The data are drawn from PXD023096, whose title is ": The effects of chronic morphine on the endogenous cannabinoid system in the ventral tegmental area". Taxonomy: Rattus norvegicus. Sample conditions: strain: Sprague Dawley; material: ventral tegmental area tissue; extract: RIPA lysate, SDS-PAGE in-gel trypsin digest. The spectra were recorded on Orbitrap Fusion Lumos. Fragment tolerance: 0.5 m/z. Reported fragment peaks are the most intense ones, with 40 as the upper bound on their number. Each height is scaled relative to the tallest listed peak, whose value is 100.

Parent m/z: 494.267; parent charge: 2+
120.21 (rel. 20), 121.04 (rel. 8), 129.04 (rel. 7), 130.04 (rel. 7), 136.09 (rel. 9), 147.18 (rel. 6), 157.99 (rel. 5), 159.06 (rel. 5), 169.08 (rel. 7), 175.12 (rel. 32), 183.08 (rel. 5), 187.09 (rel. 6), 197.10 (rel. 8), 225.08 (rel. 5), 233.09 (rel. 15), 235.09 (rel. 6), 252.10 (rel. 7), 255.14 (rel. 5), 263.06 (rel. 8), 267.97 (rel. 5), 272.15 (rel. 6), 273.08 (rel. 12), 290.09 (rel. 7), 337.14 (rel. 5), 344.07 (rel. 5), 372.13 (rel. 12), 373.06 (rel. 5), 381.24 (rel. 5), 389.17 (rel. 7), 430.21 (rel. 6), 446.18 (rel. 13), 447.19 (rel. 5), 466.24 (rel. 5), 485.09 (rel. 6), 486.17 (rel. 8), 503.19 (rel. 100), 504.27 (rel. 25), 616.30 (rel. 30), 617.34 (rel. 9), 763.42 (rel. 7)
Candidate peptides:
  (-nh3)-QIFLGGVDR (confidence 99%)
Formula: C45H70N12O13; Intensity explained: 70%; Bonds covered: 7 of 8; Neutral mass: 986.519 Da; Residues the ladder does not order: Q1-I2
What each peak is: 503.19: y5; 175.12: y1; 616.30: y6; 504.27: y5 M+1; 120.21: immonium F; 446.18: y4; 372.13: b3; 273.08: y2-NH3; 617.34: y6 M+1; 197.10: a2; 252.10: y5^2; 290.09: y2; 389.17: y3; 763.42: y7; 272.15: y2-H2O; 344.07: a3; 447.19: y4 M+1; 225.08: b2; 157.99: y1-NH3